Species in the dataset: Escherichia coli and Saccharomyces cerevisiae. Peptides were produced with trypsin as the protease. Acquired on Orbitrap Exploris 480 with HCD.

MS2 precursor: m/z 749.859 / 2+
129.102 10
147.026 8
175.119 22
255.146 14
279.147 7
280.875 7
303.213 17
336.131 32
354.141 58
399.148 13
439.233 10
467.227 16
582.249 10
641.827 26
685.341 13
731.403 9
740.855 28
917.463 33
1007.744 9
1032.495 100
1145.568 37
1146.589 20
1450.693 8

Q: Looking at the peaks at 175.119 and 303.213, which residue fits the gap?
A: The residue mass of lysine (K) is 128.095, which matches the gap of 128.094.

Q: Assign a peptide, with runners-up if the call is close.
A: ESHLN(deam)GEAEVEKR
Probability correct: 99%

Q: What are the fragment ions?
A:
  175.119 y1
  303.213 y2
  336.131 b3-H2O
  354.141 b3
  467.227 b4
  582.249 b5
  641.827 y11++
  685.341 y12++
  731.403 y6
  740.855 p-H2O++
  917.463 y8
  1032.495 y9
  1145.568 y10

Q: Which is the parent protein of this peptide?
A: Cell division protein FtsA (ftsA, P0ABH2, Escherichia coli), residues 388 to 400.